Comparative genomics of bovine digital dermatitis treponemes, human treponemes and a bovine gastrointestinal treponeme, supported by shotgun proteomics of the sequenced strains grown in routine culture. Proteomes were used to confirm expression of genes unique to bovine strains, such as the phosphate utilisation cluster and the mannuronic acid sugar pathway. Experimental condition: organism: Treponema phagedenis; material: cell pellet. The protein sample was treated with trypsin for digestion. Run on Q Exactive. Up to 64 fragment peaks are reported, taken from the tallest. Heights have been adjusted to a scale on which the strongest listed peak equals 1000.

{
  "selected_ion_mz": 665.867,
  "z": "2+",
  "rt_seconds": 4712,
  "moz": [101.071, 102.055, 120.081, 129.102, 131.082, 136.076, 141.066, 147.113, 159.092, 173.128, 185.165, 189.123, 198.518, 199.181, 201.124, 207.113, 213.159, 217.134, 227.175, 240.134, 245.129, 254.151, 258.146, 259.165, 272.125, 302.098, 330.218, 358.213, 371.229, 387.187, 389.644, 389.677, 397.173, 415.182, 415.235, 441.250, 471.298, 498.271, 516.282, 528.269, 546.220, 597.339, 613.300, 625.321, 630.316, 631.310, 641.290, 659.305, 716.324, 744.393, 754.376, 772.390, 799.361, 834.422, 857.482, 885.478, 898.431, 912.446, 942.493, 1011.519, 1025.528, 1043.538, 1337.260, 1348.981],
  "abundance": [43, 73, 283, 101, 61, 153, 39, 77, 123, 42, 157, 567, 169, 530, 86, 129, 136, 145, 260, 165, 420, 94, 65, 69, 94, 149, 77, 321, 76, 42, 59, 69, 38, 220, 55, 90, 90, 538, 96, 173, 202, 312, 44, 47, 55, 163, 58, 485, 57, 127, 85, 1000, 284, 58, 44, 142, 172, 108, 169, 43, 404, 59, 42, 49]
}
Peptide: ILN[+0.9840]GEPFIGTVIG
Match confidence: probable, 95%
Other contenders: -
Mods: deamidation on N3
Chemical formula: C62H99N13O19
Theoretical neutral mass: 1329.7180 Da
Backbone bonds with an ion: 8 of 12
Fragment ions: Imm-E 102.055, Imm-F 120.081, y2 189.123, a2 199.181, b2 227.175, GTV-18 internal 240.134, GTV internal 258.146, N[+0.9840]GE internal 302.098, PFI internal 358.213, y4-18 371.229, LN[+0.9840]GE internal 415.182, PFIG internal 415.235, PFIGT internal 516.282, b5 528.269, b6 625.321, a7 744.393, b7-18 754.376, b7 772.390, a8 857.482, b8 885.478, b9 942.493, b10-18 1025.528, b10 1043.538